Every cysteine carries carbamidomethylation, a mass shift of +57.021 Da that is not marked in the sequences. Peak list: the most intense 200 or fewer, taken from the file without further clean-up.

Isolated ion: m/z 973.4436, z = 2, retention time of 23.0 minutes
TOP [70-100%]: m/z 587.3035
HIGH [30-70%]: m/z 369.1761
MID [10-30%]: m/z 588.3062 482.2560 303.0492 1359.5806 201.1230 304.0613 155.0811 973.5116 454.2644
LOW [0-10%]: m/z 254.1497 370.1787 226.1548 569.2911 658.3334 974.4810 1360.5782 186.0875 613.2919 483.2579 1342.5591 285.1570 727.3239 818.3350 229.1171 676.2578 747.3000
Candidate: GQVGGDVNVEM[Oxidation]DAAPGVDLS
Match confidence: fairly high
Modified residues: oxidation on M11
Formula: C79H128N22O33S
Calculated mass: 1944.8735 Da
Mass error: -0.4 ppm
Intensity explained: 80%
Source protein: Keratin, type I cytoskeletal 14 (KRT14, P02533)
Location: 262-281
Precursor neutral mass: 1944.873 Da
Peptide ends: one end was not made by the enzyme
Order not fixed by the main ion series: G1-Q2, G4-V7, V9-A13, P15-S20
Fragment ions:
PG internal 155.0811
b2 186.0875
y2-H2O 201.1230
VE internal 229.1171
PGV internal 254.1497
b3 285.1570
PGVD internal 369.1761
PGVD internal iso1 370.1787
PGVDL internal 482.2560
PGVDL internal iso1 483.2579
y6-H2O 569.2911
y6 587.3035
y6 iso1 588.3062
b7 613.2919
y7 658.3334
b8 727.3239
b14-NH3 1342.5591
b14 1359.5806
b14 iso1 1360.5782

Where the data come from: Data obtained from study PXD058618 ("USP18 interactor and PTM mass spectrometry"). Biological source: Homo sapiens. The study asks which features make USP18 specific for deconjugating ISG15, by comparison with its inactive paralog USP41. For mass spectrometry, USP18 was expressed in HEK293T cells, pulled down by FLAG immunoprecipitation (with FLAG-tagged ISG15), and the USP18 gel band was analysed for interactors and post-translational modifications against a control pulldown. Sample conditions: strain: HEK293T; material: cells (immunoprecipitate gel band); extract: anti-FLAG immunoprecipitation. For digestion, trypsin was used. Mass spectrometer: Q Exactive HF. Fragmentation method: HCD.